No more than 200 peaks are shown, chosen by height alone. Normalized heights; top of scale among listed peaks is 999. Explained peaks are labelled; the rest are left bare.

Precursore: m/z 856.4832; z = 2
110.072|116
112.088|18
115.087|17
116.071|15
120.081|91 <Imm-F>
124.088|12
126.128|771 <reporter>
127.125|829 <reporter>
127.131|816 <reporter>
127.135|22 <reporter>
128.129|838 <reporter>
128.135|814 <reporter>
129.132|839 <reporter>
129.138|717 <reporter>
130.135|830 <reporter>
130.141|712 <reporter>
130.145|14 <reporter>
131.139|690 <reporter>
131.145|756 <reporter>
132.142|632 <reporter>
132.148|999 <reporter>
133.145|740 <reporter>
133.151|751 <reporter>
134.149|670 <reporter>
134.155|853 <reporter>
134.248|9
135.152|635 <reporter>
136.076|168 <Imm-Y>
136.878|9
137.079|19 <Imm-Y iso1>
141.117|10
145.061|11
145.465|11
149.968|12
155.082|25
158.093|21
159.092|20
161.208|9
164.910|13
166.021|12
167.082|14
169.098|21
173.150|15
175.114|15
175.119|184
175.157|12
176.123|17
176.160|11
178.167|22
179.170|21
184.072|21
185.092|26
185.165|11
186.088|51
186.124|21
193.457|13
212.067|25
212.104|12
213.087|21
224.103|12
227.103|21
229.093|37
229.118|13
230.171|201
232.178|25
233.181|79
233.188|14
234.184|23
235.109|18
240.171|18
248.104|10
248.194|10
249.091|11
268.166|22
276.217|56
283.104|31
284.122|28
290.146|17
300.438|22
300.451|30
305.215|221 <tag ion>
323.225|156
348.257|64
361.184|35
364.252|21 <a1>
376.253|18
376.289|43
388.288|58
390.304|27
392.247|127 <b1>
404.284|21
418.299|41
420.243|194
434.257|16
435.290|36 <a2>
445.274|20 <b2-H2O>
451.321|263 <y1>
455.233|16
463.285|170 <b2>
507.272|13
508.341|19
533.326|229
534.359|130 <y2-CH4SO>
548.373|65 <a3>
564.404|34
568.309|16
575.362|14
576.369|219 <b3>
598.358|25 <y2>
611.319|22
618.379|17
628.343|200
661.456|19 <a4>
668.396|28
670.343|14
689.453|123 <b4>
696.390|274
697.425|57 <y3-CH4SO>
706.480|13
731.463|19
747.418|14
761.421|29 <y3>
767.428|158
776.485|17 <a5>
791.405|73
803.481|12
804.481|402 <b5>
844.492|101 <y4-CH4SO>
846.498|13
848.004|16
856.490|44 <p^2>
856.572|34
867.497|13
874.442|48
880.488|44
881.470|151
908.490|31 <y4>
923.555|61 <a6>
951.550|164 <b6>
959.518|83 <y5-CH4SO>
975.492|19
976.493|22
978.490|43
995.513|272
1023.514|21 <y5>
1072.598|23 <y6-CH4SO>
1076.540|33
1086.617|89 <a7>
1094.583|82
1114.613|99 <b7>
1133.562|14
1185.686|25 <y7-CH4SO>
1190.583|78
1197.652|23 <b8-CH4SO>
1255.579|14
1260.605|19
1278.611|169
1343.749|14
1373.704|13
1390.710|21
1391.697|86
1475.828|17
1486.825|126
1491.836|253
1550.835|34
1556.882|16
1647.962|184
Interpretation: [TMTpro]-SALLDFYM[Oxidation]K[TMTpro]
Reliability: high
Theoretical neutral mass: 1710.9512 Da; Error: +0.4 ppm; Cleavages seen: 8 of 8; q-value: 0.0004; Stretches of unproven order: none

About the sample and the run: Taxon: Homo sapiens. Proteolysis was carried out with trypsin. The instrument was Q Exactive HF-X. The software merged each recognised isotope cluster into one peak at charge 1.